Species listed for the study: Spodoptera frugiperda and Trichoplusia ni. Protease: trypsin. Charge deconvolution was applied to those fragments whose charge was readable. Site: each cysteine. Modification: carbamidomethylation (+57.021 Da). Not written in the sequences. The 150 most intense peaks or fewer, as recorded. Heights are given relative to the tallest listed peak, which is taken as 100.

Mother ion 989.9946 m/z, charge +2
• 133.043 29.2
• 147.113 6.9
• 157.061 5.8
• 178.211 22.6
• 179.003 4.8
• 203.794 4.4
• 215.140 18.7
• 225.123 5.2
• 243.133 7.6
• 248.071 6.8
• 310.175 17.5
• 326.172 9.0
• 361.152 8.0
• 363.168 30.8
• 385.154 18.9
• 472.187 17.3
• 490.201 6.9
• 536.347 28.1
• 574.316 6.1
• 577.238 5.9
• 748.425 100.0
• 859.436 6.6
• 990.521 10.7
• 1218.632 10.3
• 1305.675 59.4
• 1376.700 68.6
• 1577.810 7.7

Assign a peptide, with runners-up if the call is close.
{"ELCSLASDLNQPDLLYK": "secure, 99%"}

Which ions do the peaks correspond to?
147.113 -> y1, 310.175 -> y2, 536.347 -> y4, 748.425 -> y6, 1218.632 -> y10, 1305.675 -> y11, 1376.700 -> y12, 243.133 -> b2, 490.201 -> b4, 225.123 -> b2-18, 385.154 -> b3-18, 472.187 -> b4-18, 215.140 -> a2, 248.071 -> internal-CS, 326.172 -> internal-PDL, 361.152 -> internal-LCS, 133.043 -> imm. C(cam)